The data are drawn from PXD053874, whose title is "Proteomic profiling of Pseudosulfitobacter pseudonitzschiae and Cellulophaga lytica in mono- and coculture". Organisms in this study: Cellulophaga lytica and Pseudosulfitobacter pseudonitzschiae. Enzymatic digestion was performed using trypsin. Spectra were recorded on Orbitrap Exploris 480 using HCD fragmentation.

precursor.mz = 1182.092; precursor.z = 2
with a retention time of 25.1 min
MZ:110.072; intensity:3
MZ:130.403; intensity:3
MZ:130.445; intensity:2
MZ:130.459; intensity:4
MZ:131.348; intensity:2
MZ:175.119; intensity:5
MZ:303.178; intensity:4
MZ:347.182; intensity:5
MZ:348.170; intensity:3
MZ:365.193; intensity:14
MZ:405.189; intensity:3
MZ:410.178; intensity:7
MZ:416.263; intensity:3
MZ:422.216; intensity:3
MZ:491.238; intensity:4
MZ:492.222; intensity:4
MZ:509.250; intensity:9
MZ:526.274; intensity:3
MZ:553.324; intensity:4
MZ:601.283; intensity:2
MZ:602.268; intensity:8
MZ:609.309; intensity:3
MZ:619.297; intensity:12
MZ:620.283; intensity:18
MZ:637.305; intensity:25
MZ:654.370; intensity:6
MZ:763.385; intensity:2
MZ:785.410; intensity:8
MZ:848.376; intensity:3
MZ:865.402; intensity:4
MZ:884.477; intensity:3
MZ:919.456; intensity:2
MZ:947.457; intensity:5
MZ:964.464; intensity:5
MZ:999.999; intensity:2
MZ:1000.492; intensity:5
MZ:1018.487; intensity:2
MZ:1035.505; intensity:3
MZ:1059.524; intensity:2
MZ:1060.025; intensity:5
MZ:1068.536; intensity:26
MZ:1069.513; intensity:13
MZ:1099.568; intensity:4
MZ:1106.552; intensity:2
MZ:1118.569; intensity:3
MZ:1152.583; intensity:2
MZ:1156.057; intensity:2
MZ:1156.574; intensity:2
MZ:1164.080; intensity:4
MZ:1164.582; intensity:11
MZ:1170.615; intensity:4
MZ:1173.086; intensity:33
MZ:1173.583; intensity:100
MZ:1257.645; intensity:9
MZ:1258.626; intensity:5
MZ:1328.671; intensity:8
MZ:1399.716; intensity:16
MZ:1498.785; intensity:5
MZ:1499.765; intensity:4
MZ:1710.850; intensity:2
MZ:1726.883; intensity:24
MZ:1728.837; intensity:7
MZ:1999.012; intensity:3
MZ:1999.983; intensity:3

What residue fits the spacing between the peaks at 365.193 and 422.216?
Gap: 57.023 | Match: glycine (G) | Residue mass: 57.021

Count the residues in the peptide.
The peptide has 22 residues.

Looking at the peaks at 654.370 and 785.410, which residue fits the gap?
A difference of 131.040 is observed; it matches methionine (M), residue mass 131.040.

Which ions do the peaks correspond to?
y1+ at 175.119, y2+ at 303.178, y3+ at 416.263, y4+ at 553.324, y5+ at 654.370, y6+ at 785.410, y7+ at 884.477, y9+ at 1099.568, y10+ at 1170.615, y11+ at 1257.645, y12+ at 1328.671, y13+ at 1399.716, y14+ at 1498.785, y16+ at 1726.883, y19+ at 1999.012, y19++ at 999.999, y20++ at 1068.536, b3+ at 365.193, b4+ at 422.216, b5+ at 509.250, b6+ at 637.305, b8+ at 865.402, b9+ at 964.464, b10+ at 1035.505, b11+ at 1106.552, y10-H2O+ at 1152.583, y17-NH3++ at 919.456, y20-H2O++ at 1059.524, y20-NH3++ at 1060.025, b3-H2O+ at 347.182, b3-NH3+ at 348.170, b4-NH3+ at 405.189, b5-H2O+ at 491.238, b5-NH3+ at 492.222, b6-H2O+ at 619.297, b6-NH3+ at 620.283, b8-NH3+ at 848.376, b9-NH3+ at 947.457, b10-NH3+ at 1018.487, a6+ at 609.309, precursor-H2O++ at 1173.086, precursor-NH3++ at 1173.583, internal-HGSQ at 410.178, imm H at 110.072

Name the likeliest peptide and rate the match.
{"QVHGSQPMVAASANTVMTHIQR": 0.99}